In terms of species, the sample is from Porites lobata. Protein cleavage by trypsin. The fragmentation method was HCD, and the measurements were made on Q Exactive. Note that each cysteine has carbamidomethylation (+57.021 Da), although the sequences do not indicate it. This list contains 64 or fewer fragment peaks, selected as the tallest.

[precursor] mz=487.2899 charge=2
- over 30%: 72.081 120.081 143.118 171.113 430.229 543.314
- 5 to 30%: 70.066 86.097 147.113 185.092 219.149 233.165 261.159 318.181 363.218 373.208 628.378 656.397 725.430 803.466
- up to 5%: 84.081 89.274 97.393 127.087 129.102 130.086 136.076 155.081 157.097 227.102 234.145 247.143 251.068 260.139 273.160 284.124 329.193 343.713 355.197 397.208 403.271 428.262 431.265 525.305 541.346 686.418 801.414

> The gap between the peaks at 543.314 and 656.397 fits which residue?
Taking the difference yields 113.083, in agreement with leucine or isoleucine (L/I), residue mass 113.084.

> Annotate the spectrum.
imm P 70.066
imm V 72.081
imm K-NH3 84.081
imm L/I 86.097
imm F 120.081
int. GP-CO 127.087
y1-H2O 129.102
y1-NH3 130.086
a2 143.118
y1 147.113
int. GP 155.081
b2 171.113
int. VF-CO 219.149
int. PE 227.102
int. FI-CO 233.165
int. VF 247.143
int. FI 261.159
int. GPE 284.124
b3 318.181
y3-H2O 355.197
y3 373.208
int. IGPE 397.208
a4 403.271
y4 430.229
b4 431.265
y5-H2O 525.305
y5 543.314
y6 656.397
y7 803.466

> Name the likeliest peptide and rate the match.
{"AVFIIGPEK": "99%"}